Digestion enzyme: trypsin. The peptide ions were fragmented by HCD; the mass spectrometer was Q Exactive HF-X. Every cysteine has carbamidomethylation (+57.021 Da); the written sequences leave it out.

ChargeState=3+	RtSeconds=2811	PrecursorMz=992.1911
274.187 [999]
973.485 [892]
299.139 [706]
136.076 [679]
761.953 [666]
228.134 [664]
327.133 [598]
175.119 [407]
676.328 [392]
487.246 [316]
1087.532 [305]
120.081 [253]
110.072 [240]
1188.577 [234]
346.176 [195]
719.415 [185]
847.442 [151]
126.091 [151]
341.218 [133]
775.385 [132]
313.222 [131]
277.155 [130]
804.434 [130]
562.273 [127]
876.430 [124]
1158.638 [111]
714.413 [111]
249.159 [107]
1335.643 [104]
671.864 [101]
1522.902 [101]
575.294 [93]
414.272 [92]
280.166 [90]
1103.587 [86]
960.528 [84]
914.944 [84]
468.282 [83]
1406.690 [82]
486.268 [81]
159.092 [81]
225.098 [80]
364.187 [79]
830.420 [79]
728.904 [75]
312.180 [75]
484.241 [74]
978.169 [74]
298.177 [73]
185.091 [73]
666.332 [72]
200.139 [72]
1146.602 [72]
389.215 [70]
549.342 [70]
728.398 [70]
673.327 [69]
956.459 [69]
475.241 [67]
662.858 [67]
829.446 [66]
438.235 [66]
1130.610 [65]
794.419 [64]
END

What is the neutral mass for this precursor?
2973.551 Da, found by subtracting 1.00728 from the m/z and multiplying the difference by 3.

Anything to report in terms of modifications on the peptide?
Yes. Mods: acetylation on K8.

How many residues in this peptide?
26 residues in total.

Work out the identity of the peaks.
y1 = 175.119, y2 = 312.180, y3 = 475.241, y4 = 562.273, y6 = 775.385, y7 = 876.430, y8 = 973.485, y8++ = 487.246, y9 = 1087.532, y10 = 1188.577, y11 = 1335.643, y12 = 1406.690, b2 = 327.133, b10 = 1158.638, b12++ = 671.864, b13++ = 728.398, y8-NH3 = 956.459, b12-H2O++ = 662.858, a2 = 299.139, PS internal = 185.091, IGG internal = 228.134, YI-CO internal = 249.159, YI internal = 277.155, PSL-H2O internal = 280.166, PSL internal = 298.177, IGGI internal = 341.218, imm H = 110.072, imm F = 120.081, imm K(ac)-NH3 = 126.091, imm Y = 136.076, b13++ iso1 = 728.904

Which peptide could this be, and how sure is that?
YYIGGILK[+42.0106]HAPSLLAFTNPTVNSYHR (firm, 99%)

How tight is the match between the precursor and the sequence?
Taking 992.1906 as the calculated m/z, the error equals +0.5 ppm.